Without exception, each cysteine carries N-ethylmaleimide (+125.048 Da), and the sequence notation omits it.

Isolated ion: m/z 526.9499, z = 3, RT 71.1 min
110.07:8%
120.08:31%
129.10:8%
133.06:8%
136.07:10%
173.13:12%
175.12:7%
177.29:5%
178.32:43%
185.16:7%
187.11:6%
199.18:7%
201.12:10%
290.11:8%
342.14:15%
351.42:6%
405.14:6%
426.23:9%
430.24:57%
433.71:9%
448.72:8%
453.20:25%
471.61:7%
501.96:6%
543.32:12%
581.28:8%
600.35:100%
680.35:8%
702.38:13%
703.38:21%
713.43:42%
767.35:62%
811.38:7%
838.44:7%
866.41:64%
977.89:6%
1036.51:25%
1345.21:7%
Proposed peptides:
* HGVTWGEVLGLPSAR: 99%
Formula: C71H111N21O20
Monoisotopic mass: 1577.8314 Da
Neutral mass: 1577.828 Da
Peak identities:
| m/z | ion |
|---|---|
| 175.12 | y1 |
| 430.24 | y4 |
| 543.32 | y5 |
| 600.35 | y6 |
| 713.43 | y7 |
| 581.28 | b5 |
| 767.35 | b7 |
| 866.41 | b8 |
| 433.71 | b8++ |
| 1036.51 | b10 |
| 173.13 | int(VT-CO) |
| 201.12 | int(VT) |
| 110.07 | imm(H) |

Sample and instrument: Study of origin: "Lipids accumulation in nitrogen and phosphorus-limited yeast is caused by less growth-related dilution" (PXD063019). The study covers Yarrowia lipolytica and Rhodotorula toruloides. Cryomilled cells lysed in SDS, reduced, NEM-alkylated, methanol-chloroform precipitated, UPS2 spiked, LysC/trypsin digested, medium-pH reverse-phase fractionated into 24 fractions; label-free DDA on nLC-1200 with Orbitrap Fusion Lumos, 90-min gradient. Experimental condition: strain: IFO0880; material: cells; method: label-free data-dependent acquisition, Orbitrap Fusion Lumos. Enzyme: trypsin. Fragmentation was carried out by HCD.